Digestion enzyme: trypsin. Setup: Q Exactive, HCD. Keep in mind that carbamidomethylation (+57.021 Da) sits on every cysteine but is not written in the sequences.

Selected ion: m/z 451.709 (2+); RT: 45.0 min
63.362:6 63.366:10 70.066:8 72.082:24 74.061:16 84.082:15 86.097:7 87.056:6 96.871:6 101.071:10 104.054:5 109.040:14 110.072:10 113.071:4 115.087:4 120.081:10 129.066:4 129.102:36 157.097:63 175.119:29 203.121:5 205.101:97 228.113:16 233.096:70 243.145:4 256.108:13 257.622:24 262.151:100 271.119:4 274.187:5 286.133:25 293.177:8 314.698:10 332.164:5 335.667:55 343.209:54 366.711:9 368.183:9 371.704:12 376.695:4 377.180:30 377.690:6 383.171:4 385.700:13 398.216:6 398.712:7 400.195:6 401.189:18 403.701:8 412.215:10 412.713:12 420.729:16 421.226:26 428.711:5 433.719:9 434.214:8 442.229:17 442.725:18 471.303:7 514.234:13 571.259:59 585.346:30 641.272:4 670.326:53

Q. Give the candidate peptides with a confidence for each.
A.
* TMVGHN(+0.98)SR | 0.99

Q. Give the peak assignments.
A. {"262.151": "y2", "205.101": "a2", "233.096": "b2", "157.097": "int. VG", "571.259": "y5", "335.667": "y6^2", "670.326": "y6", "129.102": "int. VG-CO", "377.180": "y3", "175.119": "y1", "286.133": "y5^2", "72.082": "V immonium", "257.622": "y4^2", "401.189": "y7^2", "74.061": "a1", "514.234": "y4", "110.072": "H immonium", "332.164": "b3", "104.054": "M immonium", "641.272": "b6"}